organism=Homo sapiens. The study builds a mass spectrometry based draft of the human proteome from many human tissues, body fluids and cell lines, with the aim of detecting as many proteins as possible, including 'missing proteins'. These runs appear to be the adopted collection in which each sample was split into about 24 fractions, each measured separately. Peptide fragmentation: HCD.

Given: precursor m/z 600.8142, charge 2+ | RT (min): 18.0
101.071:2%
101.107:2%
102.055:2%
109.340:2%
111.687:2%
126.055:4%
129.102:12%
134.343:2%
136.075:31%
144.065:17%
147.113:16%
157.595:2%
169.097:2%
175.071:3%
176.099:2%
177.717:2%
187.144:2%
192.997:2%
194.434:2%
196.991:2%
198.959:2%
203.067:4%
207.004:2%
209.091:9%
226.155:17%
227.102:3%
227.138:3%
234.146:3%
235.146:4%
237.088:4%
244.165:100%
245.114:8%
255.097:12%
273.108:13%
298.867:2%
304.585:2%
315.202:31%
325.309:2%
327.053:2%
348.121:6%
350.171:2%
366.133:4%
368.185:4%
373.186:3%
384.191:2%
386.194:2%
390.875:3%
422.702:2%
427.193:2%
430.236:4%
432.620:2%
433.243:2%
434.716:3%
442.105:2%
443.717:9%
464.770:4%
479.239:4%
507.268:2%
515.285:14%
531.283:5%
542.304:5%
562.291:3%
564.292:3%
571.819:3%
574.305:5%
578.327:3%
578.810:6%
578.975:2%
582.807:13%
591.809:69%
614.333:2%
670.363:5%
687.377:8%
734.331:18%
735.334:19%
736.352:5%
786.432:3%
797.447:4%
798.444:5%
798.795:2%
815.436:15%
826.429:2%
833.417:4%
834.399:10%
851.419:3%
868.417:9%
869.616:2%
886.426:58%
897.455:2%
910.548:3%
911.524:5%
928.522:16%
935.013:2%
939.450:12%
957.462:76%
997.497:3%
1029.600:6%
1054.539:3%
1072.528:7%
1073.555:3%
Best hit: [+42.0106]-ETLQRTDAPK [99%]
PTMs: acetylation on the N-terminus
Calculated mass: 1199.6146 Da
Matched intensity: 64%
Bond coverage: 7 of 9
Precursor neutral mass: 1199.614 Da
Order not shown by the fragments: R5-D7
Fragment matches: 101.071 immonium Q, 101.107 immonium K, 102.055 immonium E, 129.102 y1-H2O, 144.065 a1, 147.113 y1, 169.097 internal AP, 226.155 y2-H2O, 227.138 y2-NH3, 244.165 y2, 245.114 a2, 255.097 b2-H2O, 273.108 b2, 315.202 y3, 368.185 b3-H2O, 386.194 b3, 434.716 b7-H2O++, 443.717 b7++, 479.239 b8++, 515.285 y9++, 591.809 precursor-H2O++, 687.377 y6, 815.436 y7, 868.417 b7-H2O, 886.426 b7, 928.522 y8, 939.450 b8-H2O, 957.462 b8